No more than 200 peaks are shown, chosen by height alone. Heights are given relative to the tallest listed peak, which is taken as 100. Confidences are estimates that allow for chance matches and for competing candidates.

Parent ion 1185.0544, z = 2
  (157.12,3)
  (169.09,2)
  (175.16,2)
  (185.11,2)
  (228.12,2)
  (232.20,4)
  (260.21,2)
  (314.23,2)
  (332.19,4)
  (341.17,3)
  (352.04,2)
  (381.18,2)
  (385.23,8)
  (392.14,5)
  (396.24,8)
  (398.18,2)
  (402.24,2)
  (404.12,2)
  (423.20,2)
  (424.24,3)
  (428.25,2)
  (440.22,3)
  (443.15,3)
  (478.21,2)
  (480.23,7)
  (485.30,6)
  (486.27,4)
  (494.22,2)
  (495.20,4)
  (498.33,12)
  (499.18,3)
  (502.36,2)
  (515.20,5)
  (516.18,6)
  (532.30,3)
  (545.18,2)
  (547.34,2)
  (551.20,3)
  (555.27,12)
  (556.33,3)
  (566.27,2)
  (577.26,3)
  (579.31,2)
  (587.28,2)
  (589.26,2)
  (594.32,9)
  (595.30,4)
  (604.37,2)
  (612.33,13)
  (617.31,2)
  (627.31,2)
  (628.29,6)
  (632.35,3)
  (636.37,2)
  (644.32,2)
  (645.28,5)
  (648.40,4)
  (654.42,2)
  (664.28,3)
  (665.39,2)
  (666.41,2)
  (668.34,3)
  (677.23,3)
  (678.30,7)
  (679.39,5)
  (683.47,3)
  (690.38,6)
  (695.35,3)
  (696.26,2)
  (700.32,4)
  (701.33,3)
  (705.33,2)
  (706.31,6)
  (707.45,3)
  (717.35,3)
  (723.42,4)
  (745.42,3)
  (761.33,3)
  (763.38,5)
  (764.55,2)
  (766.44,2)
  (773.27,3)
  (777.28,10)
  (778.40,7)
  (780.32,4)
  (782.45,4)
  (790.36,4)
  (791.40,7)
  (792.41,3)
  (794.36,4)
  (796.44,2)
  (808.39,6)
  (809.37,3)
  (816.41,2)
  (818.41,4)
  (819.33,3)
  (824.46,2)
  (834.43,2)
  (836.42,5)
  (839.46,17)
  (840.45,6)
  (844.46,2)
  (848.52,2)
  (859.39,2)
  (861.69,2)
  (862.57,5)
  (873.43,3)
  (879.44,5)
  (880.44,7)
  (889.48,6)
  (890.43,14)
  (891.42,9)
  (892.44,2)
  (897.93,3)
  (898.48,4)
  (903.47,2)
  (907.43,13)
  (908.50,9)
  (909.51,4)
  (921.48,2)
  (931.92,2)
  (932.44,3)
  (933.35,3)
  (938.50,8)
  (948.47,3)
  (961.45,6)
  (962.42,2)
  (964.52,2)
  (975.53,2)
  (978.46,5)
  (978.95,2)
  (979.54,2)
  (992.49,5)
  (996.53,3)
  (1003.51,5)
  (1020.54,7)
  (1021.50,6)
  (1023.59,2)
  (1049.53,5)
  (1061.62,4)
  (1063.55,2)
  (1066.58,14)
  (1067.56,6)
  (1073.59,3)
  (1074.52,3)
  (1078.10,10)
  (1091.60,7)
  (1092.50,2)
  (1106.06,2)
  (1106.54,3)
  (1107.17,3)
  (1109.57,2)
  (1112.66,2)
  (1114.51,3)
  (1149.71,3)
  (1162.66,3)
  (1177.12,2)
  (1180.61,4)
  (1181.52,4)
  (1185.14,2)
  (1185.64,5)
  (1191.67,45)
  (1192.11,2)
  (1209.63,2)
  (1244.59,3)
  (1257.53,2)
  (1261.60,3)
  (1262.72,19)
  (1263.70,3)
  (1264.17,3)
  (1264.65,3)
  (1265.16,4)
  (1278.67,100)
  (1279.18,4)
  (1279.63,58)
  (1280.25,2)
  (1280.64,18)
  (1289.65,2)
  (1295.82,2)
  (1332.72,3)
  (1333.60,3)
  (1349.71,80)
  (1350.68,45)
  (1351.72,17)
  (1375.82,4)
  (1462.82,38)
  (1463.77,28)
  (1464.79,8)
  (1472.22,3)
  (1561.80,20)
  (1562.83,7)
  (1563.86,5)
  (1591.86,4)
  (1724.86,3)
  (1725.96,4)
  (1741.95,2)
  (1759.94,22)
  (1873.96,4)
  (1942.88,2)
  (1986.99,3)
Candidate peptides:
* AIENGC[Carbamidomethyl]YVIAPDQVGNIYC[Carbamidomethyl]GR, probability 99%
Modified residues: carbamidomethylation on C6 and carbamidomethylation on C19; Theoretical neutral mass: 2368.0940 Da; Error: +0.1 ppm; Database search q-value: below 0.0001; Protein's organism: Nitrosopumilus maritimus; Neutral mass: 2368.094 Da
Peak assignments:
mz,ion
175.16,y1
185.11,b2
232.20,y2
314.23,b3
392.14,y3
428.25,b4
485.30,b5
555.27,y4
556.33,y4 M+1
617.31,a6
627.31,b6-H2O
628.29,b6-NH3
645.28,b6
668.34,y5
782.45,y6
790.36,b7-H2O
791.40,b7-NH3
792.41,b7-NH3 M+1
808.39,b7
809.37,b7 M+1
839.46,y7
840.45,y7 M+1
879.44,a8
889.48,b8-H2O
890.43,b8-NH3
891.42,b8-NH3 M+1
907.43,b8
908.50,b8 M+1
921.48,y8-NH3
938.50,y8
1003.51,b9-NH3
1020.54,b9
1049.53,y9-NH3
1066.58,y9
1067.56,y9 M+1
1073.59,b10-H2O
1074.52,b10-NH3
1091.60,b10
1092.50,b10 M+1
1261.60,y11-NH3
1278.67,y11
1349.71,y12
1350.68,y12 M+1
1462.82,y13
1463.77,y13 M+1
1561.80,y14
1562.83,y14 M+1
1724.86,y15
1725.96,y15 M+1

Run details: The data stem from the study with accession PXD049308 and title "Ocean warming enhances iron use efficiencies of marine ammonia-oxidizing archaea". The biological material was derived from Nitrosopumilus maritimus SCM1. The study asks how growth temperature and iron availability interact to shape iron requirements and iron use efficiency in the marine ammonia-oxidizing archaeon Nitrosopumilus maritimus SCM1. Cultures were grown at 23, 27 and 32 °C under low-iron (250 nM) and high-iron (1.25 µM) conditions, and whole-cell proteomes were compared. Conditions of this sample: strain: SCM1; material: whole cells; medium: trace metal clean medium with 1 mM ammonia. Enzyme used for proteolysis: trypsin. Instrument: Orbitrap Fusion. Expect fragment mass errors of up to 0.5 m/z.